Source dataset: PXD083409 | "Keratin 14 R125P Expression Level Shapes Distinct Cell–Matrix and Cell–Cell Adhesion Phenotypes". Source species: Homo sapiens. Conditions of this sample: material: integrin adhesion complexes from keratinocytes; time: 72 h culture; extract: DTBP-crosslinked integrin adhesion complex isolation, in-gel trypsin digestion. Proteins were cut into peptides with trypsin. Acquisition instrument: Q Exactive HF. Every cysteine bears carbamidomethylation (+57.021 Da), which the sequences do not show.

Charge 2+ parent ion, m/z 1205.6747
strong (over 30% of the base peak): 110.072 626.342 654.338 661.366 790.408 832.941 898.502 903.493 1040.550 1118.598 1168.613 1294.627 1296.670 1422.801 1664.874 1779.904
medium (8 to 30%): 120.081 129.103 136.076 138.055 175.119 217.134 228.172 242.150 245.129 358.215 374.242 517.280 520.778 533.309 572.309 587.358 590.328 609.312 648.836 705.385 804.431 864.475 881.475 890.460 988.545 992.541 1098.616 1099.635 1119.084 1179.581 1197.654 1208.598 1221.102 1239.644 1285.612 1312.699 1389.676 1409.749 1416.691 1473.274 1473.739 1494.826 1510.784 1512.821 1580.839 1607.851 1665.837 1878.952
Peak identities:
| m/z | ion |
|---|---|
| 374.242 | y3 |
| 587.358 | y5 |
| 898.502 | y8 |
| 1098.616 | y10 |
| 1422.801 | y13 |
| 1580.839 | y15 |
| 228.172 | b2 |
| 988.545 | b10 |
| 1512.821 | b15 |
| 129.103 | y1-H2O |
| 881.475 | y8-NH3 |
| 1494.826 | b15-H2O |
| 903.493 | b18-H2O++ |
| 120.081 | imm. F |
Likeliest peptide: VKTPSFGISAPQVSIPDVNVNLK
Estimated confidence: fairly confident, 90%
Other candidates: nothing close
Formula: C109H180N28O33; Theoretical neutral mass: 2409.3268 Da; Mass error: +3.4 ppm; Explained intensity: 23%; Cleavages seen: 7 of 22; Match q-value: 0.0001; Protein's organism: Homo sapiens; Precursor neutral mass: 2409.335 Da; Residues whose order the peaks leave open: V1-K2, T3-I8, S9-A10, P11-V13, S14-I15, P16-V18, N19-V20, N21-K23